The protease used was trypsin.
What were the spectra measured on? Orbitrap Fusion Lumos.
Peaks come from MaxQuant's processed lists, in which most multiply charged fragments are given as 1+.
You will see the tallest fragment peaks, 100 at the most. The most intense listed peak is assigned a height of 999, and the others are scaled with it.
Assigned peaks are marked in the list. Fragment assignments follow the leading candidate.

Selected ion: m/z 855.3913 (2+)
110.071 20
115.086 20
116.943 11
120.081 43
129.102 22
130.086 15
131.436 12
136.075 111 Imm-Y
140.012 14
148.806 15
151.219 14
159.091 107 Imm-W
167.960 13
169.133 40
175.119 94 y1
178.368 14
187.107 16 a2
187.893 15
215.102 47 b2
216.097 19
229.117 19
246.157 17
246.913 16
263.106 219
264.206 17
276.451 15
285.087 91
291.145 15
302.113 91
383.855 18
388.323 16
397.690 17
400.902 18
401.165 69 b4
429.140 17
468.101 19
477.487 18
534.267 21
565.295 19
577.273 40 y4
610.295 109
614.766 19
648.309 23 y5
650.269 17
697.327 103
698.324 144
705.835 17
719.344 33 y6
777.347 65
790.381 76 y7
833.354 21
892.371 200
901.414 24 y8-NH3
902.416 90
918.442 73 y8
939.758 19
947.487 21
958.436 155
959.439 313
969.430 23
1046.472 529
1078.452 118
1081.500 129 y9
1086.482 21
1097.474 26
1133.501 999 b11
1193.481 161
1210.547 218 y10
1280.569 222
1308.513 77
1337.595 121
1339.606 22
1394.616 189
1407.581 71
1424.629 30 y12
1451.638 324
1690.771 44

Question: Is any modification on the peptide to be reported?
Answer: No modifications to list.

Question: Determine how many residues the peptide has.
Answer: 15 residues in total.

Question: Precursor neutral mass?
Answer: Take the m/z, subtract 1.00728, multiply what remains by 2, and you get 1708.768 Da.

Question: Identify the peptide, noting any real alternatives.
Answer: VDADVEYQAAASEWR
Chance of being right: 99%